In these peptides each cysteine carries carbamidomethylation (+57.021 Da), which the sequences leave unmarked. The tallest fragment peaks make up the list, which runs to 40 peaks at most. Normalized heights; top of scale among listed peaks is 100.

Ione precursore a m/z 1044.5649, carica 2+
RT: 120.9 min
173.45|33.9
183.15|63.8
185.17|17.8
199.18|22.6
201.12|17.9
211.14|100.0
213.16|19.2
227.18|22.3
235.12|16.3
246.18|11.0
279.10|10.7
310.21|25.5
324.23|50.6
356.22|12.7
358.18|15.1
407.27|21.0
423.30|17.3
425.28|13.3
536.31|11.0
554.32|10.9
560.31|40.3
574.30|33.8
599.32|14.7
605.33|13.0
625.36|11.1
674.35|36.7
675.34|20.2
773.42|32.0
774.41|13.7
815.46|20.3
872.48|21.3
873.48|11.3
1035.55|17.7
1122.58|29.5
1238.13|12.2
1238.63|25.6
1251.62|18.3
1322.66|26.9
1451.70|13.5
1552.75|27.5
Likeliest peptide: VLPLLTEAESYVVNGQEVK
Match confidence: very high, 99%
Other candidates: none
Mods: none; Formula: C94H154N22O31; Theoretical neutral mass: 2087.1150 Da; Explained intensity: 46%; Bonds covered: 14 of 18; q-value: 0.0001; Protein: Uncharacterized protein (HMPREF0397_0878, D5RCE3); Position in protein: 30-48; Protein's organism: Fusobacterium nucleatum; Precursor neutral mass: 2087.115 Da
Identified fragments:
m/z 246.18: y2
m/z 560.31: y5
m/z 674.35: y6
m/z 773.42: y7
m/z 872.48: y8
m/z 1035.55: y9
m/z 1122.58: y10
m/z 1251.62: y11
m/z 1322.66: y12
m/z 1451.70: y13
m/z 1552.75: y14
m/z 213.16: b2
m/z 310.21: b3
m/z 423.30: b4
m/z 185.17: a2
m/z 324.23: int(LPL)
m/z 425.28: int(PLLT)
m/z 554.32: int(PLLTE)
m/z 625.36: int(PLLTEA)

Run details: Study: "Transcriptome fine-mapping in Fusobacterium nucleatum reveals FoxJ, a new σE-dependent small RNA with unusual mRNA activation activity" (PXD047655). The origin of the sample is Fusobacterium nucleatum subsp. nucleatum ATCC 23726. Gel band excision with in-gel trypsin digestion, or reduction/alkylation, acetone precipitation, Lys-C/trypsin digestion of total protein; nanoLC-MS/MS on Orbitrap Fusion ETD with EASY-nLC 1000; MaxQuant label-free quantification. Recorded for this sample: strain: ATCC 23726; material: cells; genome: NZ_CP028109.1. Proteolysis: trypsin. How were the spectra acquired? On Orbitrap Fusion, using HCD.